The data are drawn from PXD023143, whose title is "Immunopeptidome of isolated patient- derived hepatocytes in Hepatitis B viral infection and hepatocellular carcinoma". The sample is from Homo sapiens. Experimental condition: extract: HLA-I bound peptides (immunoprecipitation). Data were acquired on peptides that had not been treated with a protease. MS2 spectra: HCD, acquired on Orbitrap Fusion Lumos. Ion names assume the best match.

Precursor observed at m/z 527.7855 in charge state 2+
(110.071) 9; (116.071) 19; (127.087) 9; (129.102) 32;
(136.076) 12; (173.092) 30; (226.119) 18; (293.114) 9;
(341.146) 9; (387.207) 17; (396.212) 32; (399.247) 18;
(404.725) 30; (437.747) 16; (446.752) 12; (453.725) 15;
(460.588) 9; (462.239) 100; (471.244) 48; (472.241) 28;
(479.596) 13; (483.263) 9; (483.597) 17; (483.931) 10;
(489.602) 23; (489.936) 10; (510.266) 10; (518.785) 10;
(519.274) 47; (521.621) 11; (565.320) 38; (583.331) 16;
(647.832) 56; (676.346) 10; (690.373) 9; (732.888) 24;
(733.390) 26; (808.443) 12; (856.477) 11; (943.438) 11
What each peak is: 472.241 y4+, 399.247 b3+ +NRK, 583.331 b5+ +PS, 808.443 b7+ +PQ, 404.725 b7++, 462.239 b8++ +D, 565.320 b5-H2O+, 396.212 b7-NH3++, 453.725 b8-NH3++, 518.785 prec-H2O++, 519.274 prec-NH3++, 226.119 PQ internal, 341.146 PQD internal
Proposed sequence: NRKPSPQDI
Match probability: 0.99
Calculated monoisotopic mass: 1053.5567 Da
Precursor mass error: -0.2 ppm
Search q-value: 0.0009
Source protein: E3 ubiquitin-protein ligase RNF213 (RNF213, Q63HN8)
Location: 2971-2979
Species: Homo sapiens
Observed mass: 1053.556 Da